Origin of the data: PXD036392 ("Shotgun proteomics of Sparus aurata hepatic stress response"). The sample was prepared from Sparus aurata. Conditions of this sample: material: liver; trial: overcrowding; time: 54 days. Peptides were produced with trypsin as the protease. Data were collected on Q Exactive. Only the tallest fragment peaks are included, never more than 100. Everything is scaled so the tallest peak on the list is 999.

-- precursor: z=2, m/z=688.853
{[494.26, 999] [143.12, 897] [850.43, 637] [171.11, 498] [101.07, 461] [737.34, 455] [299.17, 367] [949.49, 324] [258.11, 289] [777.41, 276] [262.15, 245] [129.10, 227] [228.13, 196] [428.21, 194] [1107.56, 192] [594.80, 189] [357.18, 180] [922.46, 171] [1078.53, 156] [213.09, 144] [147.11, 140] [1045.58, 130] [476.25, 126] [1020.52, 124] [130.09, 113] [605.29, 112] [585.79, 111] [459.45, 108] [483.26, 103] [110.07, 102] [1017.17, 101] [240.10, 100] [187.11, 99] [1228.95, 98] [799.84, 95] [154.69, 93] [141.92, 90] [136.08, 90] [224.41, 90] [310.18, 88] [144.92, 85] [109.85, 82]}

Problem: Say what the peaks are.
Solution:
y4	494.26
a2	143.12
y7	850.43
b2	171.11
imm(Q)	101.07
y6	737.34
b3	299.17
y8	949.49
internal QE	258.11
y1-H2O	129.10
internal LN	228.13
b4	428.21
y10-H2O 2+	594.80
internal QEV	357.18
y9	1078.53
y1	147.11
y4-H2O	476.25
y1-NH3	130.09
y5-H2O	605.29
internal QE-H2O	240.10
imm(Y)	136.08
y2	310.18

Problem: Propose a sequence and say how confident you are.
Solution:
* GIQEVLNEPSYK | secure, 99%